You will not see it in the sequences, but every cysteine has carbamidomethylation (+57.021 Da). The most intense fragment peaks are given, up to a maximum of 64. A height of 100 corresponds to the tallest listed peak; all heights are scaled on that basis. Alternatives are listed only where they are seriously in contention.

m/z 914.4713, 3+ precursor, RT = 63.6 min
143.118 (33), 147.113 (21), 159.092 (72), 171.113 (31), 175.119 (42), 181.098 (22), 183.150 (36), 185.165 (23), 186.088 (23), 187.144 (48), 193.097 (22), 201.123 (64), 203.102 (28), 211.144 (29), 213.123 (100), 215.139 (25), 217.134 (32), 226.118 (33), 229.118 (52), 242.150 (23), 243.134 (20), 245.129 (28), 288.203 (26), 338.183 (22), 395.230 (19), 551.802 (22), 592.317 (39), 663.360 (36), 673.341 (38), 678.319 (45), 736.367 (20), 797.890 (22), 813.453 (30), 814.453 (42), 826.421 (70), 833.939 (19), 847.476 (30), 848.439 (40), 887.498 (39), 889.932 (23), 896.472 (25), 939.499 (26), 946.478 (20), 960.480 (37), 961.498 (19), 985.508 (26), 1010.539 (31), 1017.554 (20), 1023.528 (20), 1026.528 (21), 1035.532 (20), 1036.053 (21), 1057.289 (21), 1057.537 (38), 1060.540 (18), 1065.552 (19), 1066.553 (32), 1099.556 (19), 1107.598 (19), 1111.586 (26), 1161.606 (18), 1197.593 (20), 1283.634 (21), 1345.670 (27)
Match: no confident match
Precursor neutral mass: 2740.392 Da

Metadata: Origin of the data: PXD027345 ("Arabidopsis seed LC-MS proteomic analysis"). The sample material stems from Arabidopsis thaliana. The sample: strain: Columbia-0; material: germinating seeds; genotype: wild type; extract: total protein, chloroform/methanol precipitation, tryptic digest. The proteins had been digested by trypsin. Tandem mass spectra were obtained on Q Exactive HF by means of HCD fragmentation.